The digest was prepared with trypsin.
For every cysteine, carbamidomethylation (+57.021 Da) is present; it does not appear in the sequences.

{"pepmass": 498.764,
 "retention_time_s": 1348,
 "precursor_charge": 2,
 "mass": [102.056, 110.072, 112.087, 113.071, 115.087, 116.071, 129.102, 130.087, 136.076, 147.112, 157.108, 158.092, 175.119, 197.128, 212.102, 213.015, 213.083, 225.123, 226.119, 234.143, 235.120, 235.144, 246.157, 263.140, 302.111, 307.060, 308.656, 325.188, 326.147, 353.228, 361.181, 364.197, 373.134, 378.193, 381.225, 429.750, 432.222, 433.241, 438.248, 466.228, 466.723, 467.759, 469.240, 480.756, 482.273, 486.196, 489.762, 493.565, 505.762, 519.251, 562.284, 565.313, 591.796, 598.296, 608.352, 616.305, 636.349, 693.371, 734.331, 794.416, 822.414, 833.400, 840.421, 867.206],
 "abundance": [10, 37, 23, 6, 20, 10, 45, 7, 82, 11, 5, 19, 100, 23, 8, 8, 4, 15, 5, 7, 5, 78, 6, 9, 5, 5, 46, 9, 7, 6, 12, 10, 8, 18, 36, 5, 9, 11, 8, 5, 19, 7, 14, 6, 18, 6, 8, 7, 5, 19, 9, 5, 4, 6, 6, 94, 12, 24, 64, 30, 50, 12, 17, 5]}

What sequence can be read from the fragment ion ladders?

Neutral mass 995.513 Da (precursor m/z 498.764, 2+).

The y ions, taken from the C-terminus, build up from water plus a proton (19.018):
y1 175.119: +156.101 = R
y? 361.181: +186.062 = tentatively W, or A + D, or E + G, order unknown
y? 432.222: +71.041 = A
y? 519.251: +87.029 = S
y? 616.305: +97.054 = P
Remaining mass between the last y ion and MH+: 380.22 = a stretch that the mass alone does not identify

b series, read from the N-terminus, beginning at a proton (1.007):
b? 225.123: +224.116 = a stretch that the mass alone does not identify
b? 381.225: +156.102 = R
b? 565.313: +184.088 = tentatively P + S, order unknown
b? 636.349: +71.036 = A
b? 693.371: +57.022 = G
b? 822.414: +129.043 = E
Beyond the last b ion, up to the whole peptide (MH+, less water): 156.10 = R

Partial sequence: <224.116>RPSAGER.

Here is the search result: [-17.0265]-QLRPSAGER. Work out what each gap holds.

- [-17.0265]-QL: calculated 224.116, observed 224.116
The peptide's calculated mass is 995.515 Da.

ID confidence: firm
Ions assigned:
mz,ion
102.056,imm(E)
112.087,imm(R-NH3)
157.108,y(1)-H2O
158.092,y(1)-NH3
175.119,y(1)
197.128,a(2)
225.123,b(2)
308.656,y(6)++
353.228,a(3)
361.181,y(3)
364.197,b(3)-NH3
378.193,y(7)-NH3++
381.225,b(3)
432.222,y(4)
489.762,parent-H2O++
519.251,y(5)
565.313,b(5)
598.296,y(6)-H2O
608.352,a(6)
616.305,y(6)
636.349,b(6)
693.371,b(7)
794.416,a(8)
822.414,b(8)